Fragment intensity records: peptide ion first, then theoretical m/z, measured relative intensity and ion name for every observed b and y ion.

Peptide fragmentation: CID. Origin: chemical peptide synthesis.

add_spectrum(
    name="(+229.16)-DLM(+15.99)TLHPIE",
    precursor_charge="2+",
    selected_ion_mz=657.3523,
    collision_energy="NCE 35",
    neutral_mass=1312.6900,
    mzs=[261.14, 345.20, 358.20, 478.76, 495.26, 527.28, 583.83, 605.32, 706.36, 819.45, 956.51],
    intensities=[4, 2, 51, 53, 10, 12, 73, 4, 6, 39, 100],
    ion=["y2", "b1", "y3", "b6(2+)", "y4", "b7(2+)", "b8(2+)", "b3", "b4", "b5", "b6"]
)

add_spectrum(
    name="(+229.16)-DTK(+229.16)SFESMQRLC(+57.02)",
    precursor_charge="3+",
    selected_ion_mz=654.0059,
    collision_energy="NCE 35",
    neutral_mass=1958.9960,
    mzs=[292.13, 345.20, 402.26, 445.77, 446.24, 448.23, 519.31, 535.74, 576.29, 579.26, 583.83, 627.34, 692.86, 707.33, 756.89, 757.89, 794.36, 803.50, 808.41, 834.94, 890.53, 891.48, 923.41, 1070.48, 1157.51],
    intensities=[6, 52, 26, 10, 23, 6, 58, 3, 16, 13, 100, 55, 39, 19, 97, 29, 94, 6, 90, 19, 3, 13, 29, 13, 16],
    ion=["y2", "b1", "b3(2+)", "b4(2+)", "b2", "y3", "b5(2+)", "y8(2+)", "y4", "y9(2+)", "b6(2+)", "b7(2+)", "b8(2+)", "y5", "b9(2+)", "y10(2+)", "y6", "b3", "y11(2+)", "b10(2+)", "b4", "b11(2+)", "y7", "y8", "y9"]
)

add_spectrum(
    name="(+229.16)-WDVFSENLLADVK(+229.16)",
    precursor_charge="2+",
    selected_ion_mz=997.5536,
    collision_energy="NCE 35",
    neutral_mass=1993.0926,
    mzs=[376.28, 416.25, 475.34, 501.31, 531.28, 590.37, 630.34, 661.41, 774.49, 777.41, 789.93, 864.45, 887.58, 1001.62, 1107.53, 1130.66, 1217.69, 1220.61, 1333.70, 1364.76, 1404.74, 1463.83, 1519.76, 1578.86, 1618.83],
    intensities=[42, 21, 100, 2, 88, 34, 36, 43, 43, 40, 3, 28, 17, 5, 43, 20, 53, 46, 53, 52, 23, 65, 96, 25, 26],
    ion=["y1", "b1", "y2", "y7(2+)", "b2", "y3", "b3", "y4", "y5", "b4", "y12(2+)", "b5", "y6", "y7", "b7", "y8", "y9", "b8", "b9", "y10", "b10", "y11", "b11", "y12", "b12"]
)

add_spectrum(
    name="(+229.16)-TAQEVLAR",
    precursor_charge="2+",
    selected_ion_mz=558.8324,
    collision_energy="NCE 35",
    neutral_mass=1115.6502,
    mzs=[175.12, 229.66, 246.16, 331.22, 358.21, 359.24, 402.26, 458.31, 530.31, 587.35, 659.36, 715.41, 758.42, 786.45, 871.51, 942.55],
    intensities=[29, 12, 4, 14, 3, 6, 12, 74, 18, 8, 100, 42, 75, 39, 57, 57],
    ion=["y1", "y4(2+)", "y2", "b1", "y6(2+)", "y3", "b2", "y4", "b3", "y5", "b4", "y6", "b5", "y7", "b6", "b7"]
)

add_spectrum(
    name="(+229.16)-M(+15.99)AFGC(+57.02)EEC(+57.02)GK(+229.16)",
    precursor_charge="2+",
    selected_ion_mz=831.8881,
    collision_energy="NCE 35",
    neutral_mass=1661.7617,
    mzs=[376.28, 377.21, 433.30, 448.24, 506.23, 593.33, 595.31, 608.27, 643.79, 652.33, 722.37, 812.36, 851.41, 941.41, 1011.44, 1068.47, 1070.45, 1215.53, 1230.48, 1286.57, 1287.50],
    intensities=[12, 30, 24, 21, 3, 75, 33, 2, 9, 13, 67, 8, 26, 25, 32, 100, 37, 63, 5, 85, 52],
    ion=["y1", "b1", "y2", "b2", "y6(2+)", "y3", "b3", "y8(2+)", "y9(2+)", "b4", "y4", "b5", "y5", "b6", "y6", "y7", "b7", "y8", "b8", "y9", "b9"]
)

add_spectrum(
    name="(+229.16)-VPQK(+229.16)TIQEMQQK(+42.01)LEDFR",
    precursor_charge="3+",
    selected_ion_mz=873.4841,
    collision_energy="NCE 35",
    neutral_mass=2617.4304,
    mzs=[322.19, 329.24, 437.21, 456.31, 489.26, 506.83, 554.35, 563.37, 566.26, 627.40, 679.34, 691.92, 757.44, 821.47, 849.45, 854.42, 885.50, 911.61, 970.56, 977.51, 1012.66, 1027.10, 1033.05, 1091.62, 1097.08, 1105.56, 1125.74, 1145.61, 1149.13, 1222.67, 1236.60, 1253.80, 1365.65, 1382.84, 1493.71, 1513.88, 1606.79, 1641.94, 1707.84],
    intensities=[29, 15, 3, 4, 1, 4, 2, 5, 3, 10, 6, 20, 10, 15, 7, 2, 9, 2, 19, 5, 2, 7, 4, 12, 1, 5, 3, 100, 74, 6, 7, 2, 4, 2, 4, 2, 1, 1, 1],
    ion=["y2", "b1", "y3", "b4(2+)", "y7(2+)", "b5(2+)", "b3", "b6(2+)", "y4", "b7(2+)", "y5", "b8(2+)", "b9(2+)", "b10(2+)", "y6", "y13(2+)", "b11(2+)", "b4", "b12(2+)", "y7", "b5", "b13(2+)", "y14(2+)", "b14(2+)", "y15(2+)", "y8", "b6", "y16(2+)", "b15(2+)", "b16(2+)", "y9", "b7", "y10", "b8", "y11", "b9", "y12", "b10", "y13"]
)

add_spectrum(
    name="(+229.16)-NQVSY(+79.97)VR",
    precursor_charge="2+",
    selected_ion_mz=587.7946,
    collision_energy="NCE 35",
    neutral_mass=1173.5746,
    mzs=[175.12, 274.19, 344.21, 416.19, 472.27, 517.22, 571.34, 604.25, 658.37, 703.32, 831.38, 901.40, 1000.47],
    intensities=[17, 7, 23, 4, 36, 13, 100, 29, 21, 32, 4, 28, 60],
    ion=["y1", "y2", "b1", "y6(2+)", "b2", "y3", "b3", "y4", "b4", "y5", "y6", "b5", "b6"]
)

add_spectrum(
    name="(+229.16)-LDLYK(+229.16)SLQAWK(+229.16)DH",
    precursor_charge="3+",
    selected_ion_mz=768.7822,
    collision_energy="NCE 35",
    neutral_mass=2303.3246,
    mzs=[343.25, 458.28, 546.35, 571.37, 589.86, 628.36, 646.40, 710.43, 734.43, 745.95, 814.44, 838.99, 867.49, 885.48, 924.03, 981.55, 1013.54, 1075.13, 1213.65],
    intensities=[7, 50, 29, 7, 21, 14, 50, 100, 7, 50, 21, 14, 21, 21, 71, 14, 14, 93, 7],
    ion=["b1", "b2", "b5(2+)", "b3", "b6(2+)", "y3", "b7(2+)", "b8(2+)", "b4", "b9(2+)", "y4", "b10(2+)", "y10(2+)", "y5", "y11(2+)", "y12(2+)", "y6", "b12(2+)", "y8"]
)

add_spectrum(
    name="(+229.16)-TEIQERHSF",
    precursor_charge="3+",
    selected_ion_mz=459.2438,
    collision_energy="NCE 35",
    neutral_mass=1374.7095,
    mzs=[166.09, 253.12, 273.64, 331.22, 338.16, 390.18, 402.19, 460.26, 493.78, 523.26, 546.28, 562.31, 573.34, 605.82, 675.32, 701.40, 803.38, 830.45],
    intensities=[9, 17, 7, 6, 1, 2, 4, 6, 26, 1, 4, 100, 16, 39, 12, 2, 4, 7],
    ion=["y1", "y2", "y4(2+)", "b1", "y5(2+)", "y3", "y6(2+)", "b2", "b6(2+)", "y8(2+)", "y4", "b7(2+)", "b3", "b8(2+)", "y5", "b4", "y6", "b5"]
)

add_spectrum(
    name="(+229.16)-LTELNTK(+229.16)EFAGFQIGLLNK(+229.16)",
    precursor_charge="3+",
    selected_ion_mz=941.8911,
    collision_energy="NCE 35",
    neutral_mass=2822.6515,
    mzs=[343.25, 358.75, 376.28, 444.30, 490.32, 573.34, 581.36, 603.40, 629.89, 686.43, 694.41, 716.49, 718.93, 767.95, 773.51, 800.47, 803.47, 831.98, 886.59, 901.52, 905.51, 962.08, 969.54, 1012.60, 1014.65, 1026.08, 1054.59, 1069.62, 1111.14, 1126.16, 1161.72, 1167.68, 1190.69, 1218.74, 1224.70, 1241.21, 1258.78, 1289.78, 1387.82, 1436.85, 1534.89, 1565.89, 1605.93, 1662.95, 1810.02],
    intensities=[11, 1, 15, 5, 34, 22, 4, 33, 19, 15, 55, 17, 1, 52, 100, 8, 86, 45, 44, 9, 67, 10, 88, 22, 22, 99, 70, 23, 45, 35, 10, 45, 21, 34, 32, 51, 2, 35, 6, 13, 3, 8, 3, 4, 3],
    ion=["b1", "y4(2+)", "y1", "b2", "y2", "b3", "y8(2+)", "y3", "b7(2+)", "b4", "b8(2+)", "y4", "y11(2+)", "b9(2+)", "y5", "b5", "b10(2+)", "b11(2+)", "y6", "b6", "b12(2+)", "y13(2+)", "b13(2+)", "y14(2+)", "y7", "b14(2+)", "b15(2+)", "y15(2+)", "b16(2+)", "y16(2+)", "y8", "b17(2+)", "y17(2+)", "y9", "b18(2+)", "y18(2+)", "b7", "y10", "b8", "y11", "b9", "y12", "b10", "b11", "b12"]
)